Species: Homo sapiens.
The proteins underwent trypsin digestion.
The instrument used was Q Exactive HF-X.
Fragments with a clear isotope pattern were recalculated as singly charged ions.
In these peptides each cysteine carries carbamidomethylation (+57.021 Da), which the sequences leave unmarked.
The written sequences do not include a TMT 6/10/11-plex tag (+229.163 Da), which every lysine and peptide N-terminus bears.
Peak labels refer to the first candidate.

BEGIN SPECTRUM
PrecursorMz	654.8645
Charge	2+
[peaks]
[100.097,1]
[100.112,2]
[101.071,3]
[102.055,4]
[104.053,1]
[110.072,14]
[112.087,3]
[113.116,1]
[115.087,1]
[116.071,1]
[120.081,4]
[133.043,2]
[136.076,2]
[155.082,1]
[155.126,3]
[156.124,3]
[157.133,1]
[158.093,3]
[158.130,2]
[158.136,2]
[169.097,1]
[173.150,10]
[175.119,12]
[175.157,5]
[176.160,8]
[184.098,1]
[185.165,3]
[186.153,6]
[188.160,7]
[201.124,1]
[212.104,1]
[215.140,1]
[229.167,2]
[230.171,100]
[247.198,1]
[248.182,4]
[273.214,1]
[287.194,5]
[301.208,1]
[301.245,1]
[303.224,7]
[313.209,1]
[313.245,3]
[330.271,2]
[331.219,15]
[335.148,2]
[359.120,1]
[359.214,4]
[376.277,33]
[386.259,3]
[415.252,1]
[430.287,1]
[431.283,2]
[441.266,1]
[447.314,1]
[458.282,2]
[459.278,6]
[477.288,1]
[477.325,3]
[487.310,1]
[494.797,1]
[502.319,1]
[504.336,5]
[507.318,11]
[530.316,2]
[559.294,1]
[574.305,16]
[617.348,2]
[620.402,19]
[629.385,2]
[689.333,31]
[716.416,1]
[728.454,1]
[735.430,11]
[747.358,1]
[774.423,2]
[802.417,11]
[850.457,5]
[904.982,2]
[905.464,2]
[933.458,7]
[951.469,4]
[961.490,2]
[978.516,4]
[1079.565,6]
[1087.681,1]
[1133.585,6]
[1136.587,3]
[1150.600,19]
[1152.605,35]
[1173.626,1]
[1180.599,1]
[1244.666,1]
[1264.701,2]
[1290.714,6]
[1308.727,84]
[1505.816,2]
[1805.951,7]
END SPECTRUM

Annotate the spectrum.
376.28 = y1 +K, 507.32 = y2 +M, 620.40 = y3 +L, 735.43 = y4 +D, 850.46 = y5 +D, 978.52 = y6 +Q, 331.22 = b1 +T, 459.28 = b2 +Q, 574.31 = b3 +D, 689.33 = b4 +D, 802.42 = b5 +L, 933.46 = b6 +M, 359.21 = y4-H2O++, 961.49 = y6-NH3, 441.27 = b2-H2O, 303.22 = a1, 431.28 = a2, 774.42 = a5, 905.46 = a6, 1308.73 = parent, 359.12 = int. QDD, 101.07 = imm. Q, 104.05 = imm. M, 230.17 = cleaved tag

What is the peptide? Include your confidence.
TQDDLMK
Certainty: 99%

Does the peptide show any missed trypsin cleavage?
Missed cleavages: none.

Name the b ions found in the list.
b1, b2, b3, b4, b5 and b6.

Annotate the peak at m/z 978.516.
That peak, m/z 978.516, is y6: the last 6 residues (QDDLMK), charge 1+.